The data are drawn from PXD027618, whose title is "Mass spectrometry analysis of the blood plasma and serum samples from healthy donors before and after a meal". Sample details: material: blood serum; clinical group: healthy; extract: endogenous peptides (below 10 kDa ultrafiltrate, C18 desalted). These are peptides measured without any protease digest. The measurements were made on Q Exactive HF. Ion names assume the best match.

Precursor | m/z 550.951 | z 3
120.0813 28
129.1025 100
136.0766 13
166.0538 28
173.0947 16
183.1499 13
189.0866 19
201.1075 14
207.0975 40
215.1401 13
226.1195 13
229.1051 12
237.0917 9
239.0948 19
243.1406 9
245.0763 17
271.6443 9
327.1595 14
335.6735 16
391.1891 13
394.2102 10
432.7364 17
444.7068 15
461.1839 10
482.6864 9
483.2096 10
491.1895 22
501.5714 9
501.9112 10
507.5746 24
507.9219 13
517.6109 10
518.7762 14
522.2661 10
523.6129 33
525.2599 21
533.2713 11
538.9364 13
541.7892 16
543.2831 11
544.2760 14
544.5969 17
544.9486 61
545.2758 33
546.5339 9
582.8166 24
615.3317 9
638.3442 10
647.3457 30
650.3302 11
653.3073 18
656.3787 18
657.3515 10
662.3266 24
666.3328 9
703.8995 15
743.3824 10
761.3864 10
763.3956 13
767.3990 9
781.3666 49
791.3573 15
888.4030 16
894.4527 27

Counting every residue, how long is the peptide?
14 residues.

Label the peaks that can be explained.
- 166.05: y1
- 237.09: y2
- 518.78: y9(2+)
- 582.82: y10(2+)
- 647.35: y11(2+)
- 703.90: y12(2+)
- 761.39: y13(2+)
- 245.08: b2
- 657.35: b11(2+)
- 638.34: y11-H2O(2+)
- 544.95: parent-H2O(3+)
- 545.28: parent-NH3(3+)

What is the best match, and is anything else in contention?
EDLEKTRAELKTAM(ox), probability 99%

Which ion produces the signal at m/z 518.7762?
m/z 518.7762 is assigned as y9(2+), that is, the last 9 residues (TRAELKTAM), charge 2+.

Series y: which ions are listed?
y1, y2, y9, y10, y11, y12 and y13.

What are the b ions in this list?
b2 and b11.

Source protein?
Moesin (MSN, P26038), residues 454 to 467.